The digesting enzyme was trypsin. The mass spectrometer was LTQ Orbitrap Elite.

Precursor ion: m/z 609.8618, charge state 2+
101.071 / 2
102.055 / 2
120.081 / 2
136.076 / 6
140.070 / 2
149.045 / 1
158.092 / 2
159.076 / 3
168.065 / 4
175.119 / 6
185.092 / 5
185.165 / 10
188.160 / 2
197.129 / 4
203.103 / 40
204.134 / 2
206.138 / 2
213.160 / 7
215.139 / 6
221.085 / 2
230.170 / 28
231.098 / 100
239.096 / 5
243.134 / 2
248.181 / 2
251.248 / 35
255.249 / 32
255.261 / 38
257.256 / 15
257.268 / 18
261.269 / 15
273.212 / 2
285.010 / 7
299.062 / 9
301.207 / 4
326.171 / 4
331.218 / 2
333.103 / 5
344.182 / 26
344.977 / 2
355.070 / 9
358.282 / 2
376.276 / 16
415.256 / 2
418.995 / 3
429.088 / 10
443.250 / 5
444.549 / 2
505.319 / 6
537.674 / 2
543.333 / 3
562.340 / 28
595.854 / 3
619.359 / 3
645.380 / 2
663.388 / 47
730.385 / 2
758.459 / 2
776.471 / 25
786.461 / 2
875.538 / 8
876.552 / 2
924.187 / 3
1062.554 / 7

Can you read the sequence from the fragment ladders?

The neutral mass is 1217.709 Da for the 2+ precursor at m/z 609.8618.

y ladder, starting at 19.018 for water plus a proton, read from the C-terminus:
y1 376.276: +357.258 = K(+229.16)
y2 505.319: +129.043 = E
y3 562.340: +57.021 = G
y4 663.388: +101.048 = T
y5 776.471: +113.083 = L/I
y6 875.538: +99.067 = V
MH+ exceeds the last y ion by 343.18, corresponding to an unassigned stretch

b series, reading in from the N-terminus, initial value a proton (1.007):
b2 231.098: +230.091 = a gap that may be E + T, or M + V (this step gives no order)
b3 344.182: +113.084 = L/I
b4 443.250: +99.068 = V

These singly charged ions give only part of the sequence: [230.091]LVLTGEK(+229.16). L stands for leucine or isoleucine, which have the same mass.

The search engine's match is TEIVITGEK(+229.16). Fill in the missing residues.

TE accounts for the 230.091 gap (calc. 230.090).
Whole peptide: calculated 1217.707 Da, measured 1217.709.

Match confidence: high, 99%
Peaks accounted for:
imm. E 102.055
internal TG 159.076
internal IV-CO 185.165
internal IT-H2O 197.129
a2 203.103
internal IV 213.160
internal IT 215.139
intact tag 230.170
b2 231.098
internal EI 243.134
b3-H2O 326.171
b3 344.182
y1 376.276
a4 415.256
b4 443.250
y2 505.319
y3 562.340
y4-H2O 645.380
y4 663.388
y5-H2O 758.459
y5 776.471
y6 875.538